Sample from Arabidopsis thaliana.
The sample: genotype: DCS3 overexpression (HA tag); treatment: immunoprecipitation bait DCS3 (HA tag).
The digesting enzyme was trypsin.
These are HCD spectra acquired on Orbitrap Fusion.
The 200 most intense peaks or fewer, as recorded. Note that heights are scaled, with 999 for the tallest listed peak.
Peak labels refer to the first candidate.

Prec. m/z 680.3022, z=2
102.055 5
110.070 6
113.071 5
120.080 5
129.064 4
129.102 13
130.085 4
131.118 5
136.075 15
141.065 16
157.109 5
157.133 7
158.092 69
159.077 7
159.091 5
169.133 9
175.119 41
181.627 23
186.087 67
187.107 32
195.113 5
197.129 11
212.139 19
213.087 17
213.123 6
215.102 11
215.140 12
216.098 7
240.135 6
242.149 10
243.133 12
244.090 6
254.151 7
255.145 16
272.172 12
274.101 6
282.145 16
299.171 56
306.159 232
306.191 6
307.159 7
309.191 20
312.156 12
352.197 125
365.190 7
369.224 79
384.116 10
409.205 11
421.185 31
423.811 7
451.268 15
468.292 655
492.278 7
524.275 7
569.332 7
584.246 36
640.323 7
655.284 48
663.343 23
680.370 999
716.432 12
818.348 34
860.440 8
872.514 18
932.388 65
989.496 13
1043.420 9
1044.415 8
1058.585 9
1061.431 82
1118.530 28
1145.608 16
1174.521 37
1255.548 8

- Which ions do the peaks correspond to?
  imm(E) 102.06
imm(Y) 136.08
y(1)-18 157.11
a(2) 158.09
y(1) 175.12
b(2) 186.09
b(3)-17 282.15
b(3) 299.17
y(2) 306.16
y(2) isotope 307.16
y(3) 421.19
y(4) 584.25
y(5) 655.28
y(6) 818.35
y(7) 932.39
y(8)-18 1043.42
y(8)-18 isotope 1044.42
y(8) 1061.43
y(9) 1174.52

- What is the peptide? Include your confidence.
  NALENYAYN(deam)MR
Confidence: secure, 99%
Competing matches: none

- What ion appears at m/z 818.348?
  You are looking at y(6) at m/z 818.348, which corresponds to the last 6 residues (YAYNMR), charge 1+.

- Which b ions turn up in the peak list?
  b2 and b3.

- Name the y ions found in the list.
  y1, y2, y3, y4, y5, y6, y7, y8 and y9.